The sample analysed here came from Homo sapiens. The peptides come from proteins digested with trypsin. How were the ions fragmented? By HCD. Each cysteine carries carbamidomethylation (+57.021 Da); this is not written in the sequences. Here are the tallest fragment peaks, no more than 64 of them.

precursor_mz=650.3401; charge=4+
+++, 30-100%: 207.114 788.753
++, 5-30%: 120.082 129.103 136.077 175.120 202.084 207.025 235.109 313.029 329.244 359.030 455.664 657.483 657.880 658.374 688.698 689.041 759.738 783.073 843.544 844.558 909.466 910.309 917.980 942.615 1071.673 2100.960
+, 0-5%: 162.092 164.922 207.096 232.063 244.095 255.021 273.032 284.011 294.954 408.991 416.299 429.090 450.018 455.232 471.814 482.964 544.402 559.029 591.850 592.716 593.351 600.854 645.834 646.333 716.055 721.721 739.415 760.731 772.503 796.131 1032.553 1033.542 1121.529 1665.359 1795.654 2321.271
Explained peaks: 175.120 y1 | 416.299 y3 | 544.402 y4 | 657.483 y5 | 329.244 y5^2 | 772.503 y6 | 843.544 y7 | 942.615 y8 | 471.814 y8^2 | 1071.673 y9 | 600.854 y10^2 | 657.880 y11^2 | 739.415 y12^2 | 917.980 y15^2 | 1032.553 y17^2 | 688.698 y17^3 | 721.721 y18^3 | 759.738 y19^3 | 788.753 y20^3 | 235.109 b2 | 1121.529 b10 | 591.850 y10-H2O^2 | 909.466 y15-NH3^2 | 207.114 a2 | 645.834 precursor-H2O^4 | 202.084 int(SN) | 244.095 int(QD) | 120.082 F immonium | 136.077 Y immonium
Candidate: SFSNVTKQDNYNEEVADLKIKR, very strong, 99%
Elemental formula: C112H180N32O39; Mass error: +8.7 ppm; Bonds covered: 16 of 21